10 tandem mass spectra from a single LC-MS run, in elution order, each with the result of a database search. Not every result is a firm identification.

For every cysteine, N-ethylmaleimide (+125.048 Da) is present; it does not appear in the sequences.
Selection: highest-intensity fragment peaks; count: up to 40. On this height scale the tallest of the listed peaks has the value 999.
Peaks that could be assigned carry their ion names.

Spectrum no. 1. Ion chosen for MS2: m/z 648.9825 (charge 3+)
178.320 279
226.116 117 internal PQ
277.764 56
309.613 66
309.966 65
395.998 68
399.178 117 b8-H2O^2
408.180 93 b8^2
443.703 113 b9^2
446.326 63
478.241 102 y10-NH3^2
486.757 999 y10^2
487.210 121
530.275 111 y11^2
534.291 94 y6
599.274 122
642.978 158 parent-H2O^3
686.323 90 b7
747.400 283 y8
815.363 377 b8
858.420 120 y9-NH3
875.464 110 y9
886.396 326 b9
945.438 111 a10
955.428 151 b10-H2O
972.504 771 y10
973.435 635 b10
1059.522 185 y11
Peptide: ERANGASEASPQVNGSGSVK
Confidence: 90%

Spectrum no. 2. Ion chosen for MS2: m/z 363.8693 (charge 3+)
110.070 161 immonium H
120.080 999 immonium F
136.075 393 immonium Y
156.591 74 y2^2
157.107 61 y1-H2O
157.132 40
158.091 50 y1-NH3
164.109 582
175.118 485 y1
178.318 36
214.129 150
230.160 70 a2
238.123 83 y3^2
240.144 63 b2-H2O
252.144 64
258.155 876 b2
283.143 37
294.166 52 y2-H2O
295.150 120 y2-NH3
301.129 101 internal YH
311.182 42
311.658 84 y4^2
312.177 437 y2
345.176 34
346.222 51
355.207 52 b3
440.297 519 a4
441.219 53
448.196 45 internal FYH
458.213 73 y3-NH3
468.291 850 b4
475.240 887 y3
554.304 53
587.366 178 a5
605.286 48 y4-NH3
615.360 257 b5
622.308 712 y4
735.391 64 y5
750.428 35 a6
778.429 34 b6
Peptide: RTPLFYHR
Confidence: 99%

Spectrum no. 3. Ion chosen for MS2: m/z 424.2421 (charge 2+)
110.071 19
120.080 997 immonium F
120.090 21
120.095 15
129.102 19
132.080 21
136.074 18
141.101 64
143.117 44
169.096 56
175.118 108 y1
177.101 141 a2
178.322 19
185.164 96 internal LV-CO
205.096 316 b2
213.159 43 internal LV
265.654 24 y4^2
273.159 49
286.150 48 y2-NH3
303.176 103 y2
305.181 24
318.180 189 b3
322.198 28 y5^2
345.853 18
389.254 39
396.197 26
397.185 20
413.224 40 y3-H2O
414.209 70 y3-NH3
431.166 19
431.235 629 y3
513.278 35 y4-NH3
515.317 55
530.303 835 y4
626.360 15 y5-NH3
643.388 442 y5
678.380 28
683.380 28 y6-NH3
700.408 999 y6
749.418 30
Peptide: FGLVQQR
Confidence: 99%

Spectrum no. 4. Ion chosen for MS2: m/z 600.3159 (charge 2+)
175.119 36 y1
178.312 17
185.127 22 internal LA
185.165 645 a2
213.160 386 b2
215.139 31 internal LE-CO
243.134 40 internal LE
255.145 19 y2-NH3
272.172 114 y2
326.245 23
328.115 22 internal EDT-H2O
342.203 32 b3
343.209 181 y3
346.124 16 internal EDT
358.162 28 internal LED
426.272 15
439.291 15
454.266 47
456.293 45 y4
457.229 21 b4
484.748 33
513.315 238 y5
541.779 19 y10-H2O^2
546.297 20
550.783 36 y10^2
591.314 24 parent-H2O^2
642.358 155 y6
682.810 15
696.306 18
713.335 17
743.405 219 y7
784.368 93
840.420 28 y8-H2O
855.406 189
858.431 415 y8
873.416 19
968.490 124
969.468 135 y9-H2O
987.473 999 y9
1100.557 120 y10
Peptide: VLEDTEGLAPR
Confidence: 99%

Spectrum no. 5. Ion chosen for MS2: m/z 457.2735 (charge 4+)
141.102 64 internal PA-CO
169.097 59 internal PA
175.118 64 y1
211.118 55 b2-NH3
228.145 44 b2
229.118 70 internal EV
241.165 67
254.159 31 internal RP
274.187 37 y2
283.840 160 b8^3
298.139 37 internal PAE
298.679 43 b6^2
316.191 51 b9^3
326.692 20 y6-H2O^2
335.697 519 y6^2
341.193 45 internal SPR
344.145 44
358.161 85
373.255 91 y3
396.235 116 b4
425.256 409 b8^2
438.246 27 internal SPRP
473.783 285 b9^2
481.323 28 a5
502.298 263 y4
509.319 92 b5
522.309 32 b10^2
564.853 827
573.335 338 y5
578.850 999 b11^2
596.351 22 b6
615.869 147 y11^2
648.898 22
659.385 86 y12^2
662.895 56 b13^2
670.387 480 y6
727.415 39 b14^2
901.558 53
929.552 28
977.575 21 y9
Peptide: ARPAISPRPPIPAEVVR
Confidence: 99%

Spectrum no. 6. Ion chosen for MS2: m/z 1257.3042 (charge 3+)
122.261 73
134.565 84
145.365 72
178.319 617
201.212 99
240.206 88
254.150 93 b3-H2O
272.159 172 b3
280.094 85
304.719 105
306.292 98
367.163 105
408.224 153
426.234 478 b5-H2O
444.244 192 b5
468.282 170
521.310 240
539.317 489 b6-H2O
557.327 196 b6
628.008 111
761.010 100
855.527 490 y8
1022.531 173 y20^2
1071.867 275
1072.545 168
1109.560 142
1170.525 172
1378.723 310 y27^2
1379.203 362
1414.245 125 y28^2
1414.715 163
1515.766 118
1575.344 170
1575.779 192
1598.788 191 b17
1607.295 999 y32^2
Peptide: SALATLPSSDAPSSQANKPPAGPPGPM(+15.99)QQDPSLILQGK
Confidence: 60%

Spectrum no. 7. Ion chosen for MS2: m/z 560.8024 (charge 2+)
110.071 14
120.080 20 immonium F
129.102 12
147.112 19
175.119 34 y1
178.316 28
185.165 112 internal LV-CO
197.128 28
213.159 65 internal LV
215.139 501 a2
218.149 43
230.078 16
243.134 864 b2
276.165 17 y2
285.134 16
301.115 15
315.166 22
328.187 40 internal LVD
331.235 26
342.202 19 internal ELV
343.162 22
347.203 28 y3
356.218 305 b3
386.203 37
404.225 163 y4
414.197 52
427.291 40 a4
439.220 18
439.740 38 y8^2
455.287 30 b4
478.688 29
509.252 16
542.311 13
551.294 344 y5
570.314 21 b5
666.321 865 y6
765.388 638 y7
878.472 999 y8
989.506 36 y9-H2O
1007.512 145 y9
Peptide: LELVDFGATR
Confidence: 99%

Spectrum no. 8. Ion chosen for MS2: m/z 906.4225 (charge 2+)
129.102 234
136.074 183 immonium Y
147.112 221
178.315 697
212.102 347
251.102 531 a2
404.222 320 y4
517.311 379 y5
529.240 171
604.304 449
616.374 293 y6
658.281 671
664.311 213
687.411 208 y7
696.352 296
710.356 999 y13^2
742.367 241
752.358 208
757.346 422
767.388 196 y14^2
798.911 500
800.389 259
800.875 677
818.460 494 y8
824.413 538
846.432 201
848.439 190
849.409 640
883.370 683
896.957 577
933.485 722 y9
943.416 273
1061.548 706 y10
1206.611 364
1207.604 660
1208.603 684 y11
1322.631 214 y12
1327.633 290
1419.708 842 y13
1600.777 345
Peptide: DYNPNFQDMAVLGATR
Confidence: 99%

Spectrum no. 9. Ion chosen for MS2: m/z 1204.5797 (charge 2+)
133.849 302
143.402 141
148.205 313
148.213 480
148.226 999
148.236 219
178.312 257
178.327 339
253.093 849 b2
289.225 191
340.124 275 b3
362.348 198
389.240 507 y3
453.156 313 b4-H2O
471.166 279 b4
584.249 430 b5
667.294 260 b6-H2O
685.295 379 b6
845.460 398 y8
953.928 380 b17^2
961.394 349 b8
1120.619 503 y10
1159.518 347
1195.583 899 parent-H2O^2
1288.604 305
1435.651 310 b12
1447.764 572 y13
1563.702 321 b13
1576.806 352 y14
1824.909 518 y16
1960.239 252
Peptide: DHSMLTFEAQQFQGTNAIIEK
Confidence: 99%

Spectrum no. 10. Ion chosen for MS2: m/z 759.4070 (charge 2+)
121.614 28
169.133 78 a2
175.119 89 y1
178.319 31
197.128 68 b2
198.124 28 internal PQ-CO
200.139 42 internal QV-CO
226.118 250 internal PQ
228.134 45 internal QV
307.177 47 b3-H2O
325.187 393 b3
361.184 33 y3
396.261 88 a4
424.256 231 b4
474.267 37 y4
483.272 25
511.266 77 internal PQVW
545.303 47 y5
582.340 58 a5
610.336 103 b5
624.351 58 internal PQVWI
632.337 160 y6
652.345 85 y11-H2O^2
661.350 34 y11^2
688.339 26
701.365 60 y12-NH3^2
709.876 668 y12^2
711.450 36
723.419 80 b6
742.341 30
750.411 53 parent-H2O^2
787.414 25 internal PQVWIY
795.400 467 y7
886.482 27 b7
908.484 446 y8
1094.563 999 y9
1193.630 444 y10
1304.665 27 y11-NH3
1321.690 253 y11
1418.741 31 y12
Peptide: VPQVWIYSALADR
Confidence: 99%

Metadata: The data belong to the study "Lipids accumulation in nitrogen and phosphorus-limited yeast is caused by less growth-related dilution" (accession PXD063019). The study's record names Yarrowia lipolytica and Rhodotorula toruloides. The protein sample was treated with trypsin for digestion. The peptide ions were fragmented by HCD.